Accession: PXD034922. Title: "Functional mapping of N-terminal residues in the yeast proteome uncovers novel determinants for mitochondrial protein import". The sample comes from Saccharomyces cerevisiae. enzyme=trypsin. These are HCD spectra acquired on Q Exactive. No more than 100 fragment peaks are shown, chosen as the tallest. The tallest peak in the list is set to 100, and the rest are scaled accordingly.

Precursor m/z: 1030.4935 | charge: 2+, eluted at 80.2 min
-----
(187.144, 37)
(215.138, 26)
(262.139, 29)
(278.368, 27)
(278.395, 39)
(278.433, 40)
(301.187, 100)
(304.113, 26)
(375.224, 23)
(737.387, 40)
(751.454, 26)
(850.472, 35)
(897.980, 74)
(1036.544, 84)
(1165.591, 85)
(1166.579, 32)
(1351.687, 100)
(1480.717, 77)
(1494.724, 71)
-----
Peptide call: ITSDYESVEWLNTFLDK - 99%
Modified residues: none; Elemental formula: C94H138N20O32; Monoisotopic mass: 2058.9786 Da; Matched intensity: 58%; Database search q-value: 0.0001; Protein: Tricalbin-2 (TCB2, P48231); Protein's organism: Saccharomyces cerevisiae; Neutral mass: 2058.972 Da; Residues whose order the peaks leave open: I1-T2, S3-Y5, S7-V8, N12-F14, D16-K17
Interpreted peaks: 1351.687 = y11+ | 1165.591 = y9+ | 1036.544 = y8+ | 1480.717 = y12+ | 737.387 = y6+ | 187.144 = a2+ | 850.472 = y7+ | 262.139 = y2+ | 304.113 = int TSD | 215.138 = b2+ | 375.224 = y3+